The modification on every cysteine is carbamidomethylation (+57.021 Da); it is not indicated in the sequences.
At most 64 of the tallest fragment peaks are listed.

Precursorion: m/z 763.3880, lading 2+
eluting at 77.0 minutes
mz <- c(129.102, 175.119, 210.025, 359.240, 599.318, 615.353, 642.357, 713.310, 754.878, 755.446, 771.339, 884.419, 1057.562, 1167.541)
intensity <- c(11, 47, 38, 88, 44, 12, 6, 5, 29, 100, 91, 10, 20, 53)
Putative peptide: VNDRNGDLPADIAR
Match confidence: 90%
Lower-ranked matches: nothing close
Mods: none
Theoretical neutral mass: 1524.7645 Da
Precursor error: -2.0 ppm
Explained intensity: 85%
Cleavages seen: 5 of 13
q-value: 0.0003
From protein: Fumarate hydratase class II (fumC, Q88M20)
Location: 56-69
Organism: Pseudomonas putida
Order taken from the database: V1-D3, R4-D7, P9-D11, I12-A13
Ion assignments: 175.119 = y1; 359.240 = y3; 642.357 = y6; 755.446 = y7; 599.318 = y11++; 771.339 = b7; 884.419 = b8; 1167.541 = b11; 754.878 = prec-NH3++

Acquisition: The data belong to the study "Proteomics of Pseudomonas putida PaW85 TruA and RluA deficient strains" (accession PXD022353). The biological material was derived from Pseudomonas putida KT2440. Sample details: strain: PaW85 (KT2440 isogenic); material: whole cells; genotype: wild type; medium: M9 glucose + casamino acids; time: mid-log phase. Enzyme used for proteolysis: trypsin. Run on LTQ Orbitrap XL.